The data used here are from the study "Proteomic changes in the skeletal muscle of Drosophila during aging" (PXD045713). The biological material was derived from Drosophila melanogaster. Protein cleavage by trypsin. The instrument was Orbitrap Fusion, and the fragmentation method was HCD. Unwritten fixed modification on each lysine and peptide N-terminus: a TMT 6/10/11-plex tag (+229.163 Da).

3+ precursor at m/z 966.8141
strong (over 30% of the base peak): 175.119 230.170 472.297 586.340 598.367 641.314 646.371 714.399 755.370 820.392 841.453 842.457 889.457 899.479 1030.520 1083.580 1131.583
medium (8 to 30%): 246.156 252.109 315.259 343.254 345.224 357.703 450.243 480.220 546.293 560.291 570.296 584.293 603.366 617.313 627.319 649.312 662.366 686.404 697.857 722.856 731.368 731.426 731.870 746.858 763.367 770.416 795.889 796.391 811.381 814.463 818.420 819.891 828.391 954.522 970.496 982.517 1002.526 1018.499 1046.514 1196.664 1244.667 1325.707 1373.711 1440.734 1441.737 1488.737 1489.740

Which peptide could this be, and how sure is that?
IENQQGM[+15.9949]HNLDEIIEAGDGIMVAR
Probability: 0.95

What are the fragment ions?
{"y1": 175.119, "y2": 246.156, "y3": 345.224, "y6": 646.371, "y8": 818.420, "y9": 889.457, "y10": 1018.499, "y11": 1131.583, "y12": 1244.667, "y13": 1373.711, "y14": 1488.737, "b1": 343.254, "b2": 472.297, "b3": 586.340, "b4": 714.399, "b5": 842.457, "b6": 899.479, "b7": 1046.514, "b9++": 649.312, "b11++": 763.367, "b7-CH4SO": 982.517, "a1": 315.259, "a4": 686.404, "a5": 814.463, "int(HN)": 252.109, "int(HNLD)": 480.220, "intact tag": 230.170, "y14 isotope": 1489.740}

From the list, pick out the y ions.
y1, y2, y3, y6, y8, y9, y10, y11, y12, y13 and y14.

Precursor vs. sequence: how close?
Calc. m/z 966.8144, error -0.3 ppm.

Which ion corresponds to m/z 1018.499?
Peak m/z 1018.499 -> y10: the last 10 residues (EAGDGIMVAR), charge 1+.